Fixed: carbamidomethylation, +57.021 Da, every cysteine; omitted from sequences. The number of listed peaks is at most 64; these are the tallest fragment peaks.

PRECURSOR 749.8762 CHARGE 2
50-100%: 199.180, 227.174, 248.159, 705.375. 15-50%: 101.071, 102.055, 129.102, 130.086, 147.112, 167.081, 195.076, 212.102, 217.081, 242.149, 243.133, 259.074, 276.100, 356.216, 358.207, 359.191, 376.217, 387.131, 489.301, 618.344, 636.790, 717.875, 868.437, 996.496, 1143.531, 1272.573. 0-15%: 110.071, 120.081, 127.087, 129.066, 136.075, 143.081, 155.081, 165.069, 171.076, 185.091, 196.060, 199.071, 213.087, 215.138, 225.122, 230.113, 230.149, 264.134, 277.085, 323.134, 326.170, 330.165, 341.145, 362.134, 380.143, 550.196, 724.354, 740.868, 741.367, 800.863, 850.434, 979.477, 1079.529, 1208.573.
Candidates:
  LLEM[Oxidation]QYSELQTK	confident, 99%
Molecular formula: C65H107N15O23S | Precursor error: -0.4 ppm | Intensity explained: 81% | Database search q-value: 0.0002 | From protein: BMA-MYO-3 (Bma-myo-3, A0A1P6BIP7) | Position in protein: 1265-1276 | Protein's organism: Brugia malayi | Neutral mass: 1497.738 Da | Order not fixed by the main ion series: none
Peak assignments: 147.112 (y_1), 248.159 (y_2), 376.217 (y_3), 489.301 (y_4), 618.344 (y_5), 705.375 (y_6), 868.437 (y_7), 996.496 (y_8), 1143.531 (y_9), 1272.573 (y_10), 636.790 (y_10 2+), 227.174 (b_2), 356.216 (b_3), 129.102 (y_1-H2O), 130.086 (y_1-NH3), 230.149 (y_2-H2O), 358.207 (y_3-H2O), 359.191 (y_3-NH3), 850.434 (y_7-H2O), 979.477 (y_8-NH3), 1079.529 (y_9-CH4SO), 1208.573 (y_10-CH4SO), 199.180 (a_2), 717.875 (precursor-CH4SO 2+), 740.868 (precursor-H2O 2+), 741.367 (precursor-NH3 2+), 199.071 (internal SE-H2O), 212.102 (internal QT-H2O), 215.138 (internal LE-CO), 217.081 (internal SE), 225.122 (internal LE-H2O), 230.113 (internal QT), 242.149 (internal LQ), 243.133 (internal LE), 259.074 (internal EM[Oxidation]-H2O), 276.100 (internal M[Oxidation]Q), 277.085 (internal EM[Oxidation]), 330.165 (internal SEL), 362.134 (internal YSE-H2O), 380.143 (internal YSE), 101.071 (imm Q), 102.055 (imm E), 136.075 (imm Y)

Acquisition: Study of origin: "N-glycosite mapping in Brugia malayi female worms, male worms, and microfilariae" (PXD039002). Taxon: Brugia malayi. Sample details: material: whole worms; time: adult male; treatment: PNGase F deglycosylation in 18O water; extract: total tryptic peptides (no enrichment). Proteins were digested with trypsin. Acquisition instrument: Q Exactive.